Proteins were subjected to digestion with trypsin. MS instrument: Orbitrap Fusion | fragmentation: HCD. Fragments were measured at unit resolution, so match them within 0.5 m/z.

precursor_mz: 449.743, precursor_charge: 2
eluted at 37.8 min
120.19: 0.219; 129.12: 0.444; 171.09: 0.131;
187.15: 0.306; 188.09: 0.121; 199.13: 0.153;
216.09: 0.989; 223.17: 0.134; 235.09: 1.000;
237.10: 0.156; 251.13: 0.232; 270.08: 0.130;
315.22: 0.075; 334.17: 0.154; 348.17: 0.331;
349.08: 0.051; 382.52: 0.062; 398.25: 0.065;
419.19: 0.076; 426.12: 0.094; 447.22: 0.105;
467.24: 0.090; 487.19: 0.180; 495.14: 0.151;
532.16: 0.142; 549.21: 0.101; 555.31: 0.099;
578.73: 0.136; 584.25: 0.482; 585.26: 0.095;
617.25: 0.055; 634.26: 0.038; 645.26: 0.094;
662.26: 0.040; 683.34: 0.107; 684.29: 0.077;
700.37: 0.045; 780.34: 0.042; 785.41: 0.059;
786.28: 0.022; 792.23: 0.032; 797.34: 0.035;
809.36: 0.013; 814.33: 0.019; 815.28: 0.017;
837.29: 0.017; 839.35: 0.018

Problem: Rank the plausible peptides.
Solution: TNVPHIFA - 99%

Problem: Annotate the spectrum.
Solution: y(2) (237.10); y(4) (487.19); y(5) (584.25); y(6) (683.34); y(7) (797.34); b(2) (216.09); b(3) (315.22); b(5) (549.21); b(6) (662.26); b(7) (809.36); y(7)-NH3 (780.34); b(2)-NH3 (199.13); b(5)-NH3 (532.16); b(6)-NH3 (645.26); b(7)-NH3 (792.23); a(6) (634.26); immonium F (120.19); y(5)+i (585.26)

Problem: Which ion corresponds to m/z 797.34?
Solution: Ion: y(7). m/z: 797.34. Corresponds to the last 7 residues (NVPHIFA), charge 1+.

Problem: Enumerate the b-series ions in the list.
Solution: b2, b3, b5, b6 and b7.